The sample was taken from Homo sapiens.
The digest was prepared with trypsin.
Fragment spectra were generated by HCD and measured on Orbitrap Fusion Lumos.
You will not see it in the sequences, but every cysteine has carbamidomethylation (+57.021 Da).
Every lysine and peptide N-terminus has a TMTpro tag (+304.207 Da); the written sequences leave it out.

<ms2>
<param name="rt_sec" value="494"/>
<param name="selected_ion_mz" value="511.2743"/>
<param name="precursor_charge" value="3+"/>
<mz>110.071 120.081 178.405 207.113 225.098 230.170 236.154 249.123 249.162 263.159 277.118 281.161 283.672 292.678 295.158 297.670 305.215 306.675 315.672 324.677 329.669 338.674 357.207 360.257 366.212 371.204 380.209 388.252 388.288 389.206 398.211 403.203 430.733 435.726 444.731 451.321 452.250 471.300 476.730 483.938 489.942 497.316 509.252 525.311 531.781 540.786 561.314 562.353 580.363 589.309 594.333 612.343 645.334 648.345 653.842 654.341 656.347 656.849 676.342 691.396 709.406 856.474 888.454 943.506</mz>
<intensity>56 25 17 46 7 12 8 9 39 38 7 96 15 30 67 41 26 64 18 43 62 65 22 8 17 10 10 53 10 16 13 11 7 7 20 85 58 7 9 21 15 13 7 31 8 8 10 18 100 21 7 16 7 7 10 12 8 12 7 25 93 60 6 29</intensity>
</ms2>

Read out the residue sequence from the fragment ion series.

Precursor: m/z 511.2743; charge: 3+; neutral mass: 1530.801 Da.

y series read C-terminus first; origin at water plus a proton (19.018):
y1 451.321: +432.303 = K(+304.21)
y2 580.363: +129.042 = E
y3 709.406: +129.043 = E
y4 856.474: +147.068 = F
y5 943.506: +87.032 = S
What is left from the last y ion to MH+: 588.30 = a gap, perhaps H + M(+15.99), after taking off the terminal +304.21

From the N-terminus, the b series, with one proton (1.007) as its origin:
b1 452.250: +451.243 = M(+15.99) with the terminal +304.21
b2 589.309: +137.059 = H
b3 676.342: +87.033 = S

Peptide match M[Oxidation]HSFEEK; calc. mass 1530.800 Da.

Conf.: 0.99
Peak annotations: 110.071 (H immonium), 120.081 (F immonium), 225.098 (int(HS)), 249.123 (int(FE-CO)), 277.118 (int(FE)), 295.158 (b2++), 305.215 (cleaved tag), 329.669 (b3-H2O++), 338.674 (b3++), 403.203 (b4-H2O++), 451.321 (y1), 452.250 (b1), 476.730 (b5++), 489.942 (parent-CH4SO+++), 525.311 (b2-CH4SO), 531.781 (y6-H2O++), 540.786 (y6++), 561.314 (a2), 562.353 (y2-H2O), 580.363 (y2), 589.309 (b2), 612.343 (b3-CH4SO), 648.345 (a3), 676.342 (b3), 691.396 (y3-H2O), 709.406 (y3), 856.474 (y4), 888.454 (b5-CH4SO), 943.506 (y5)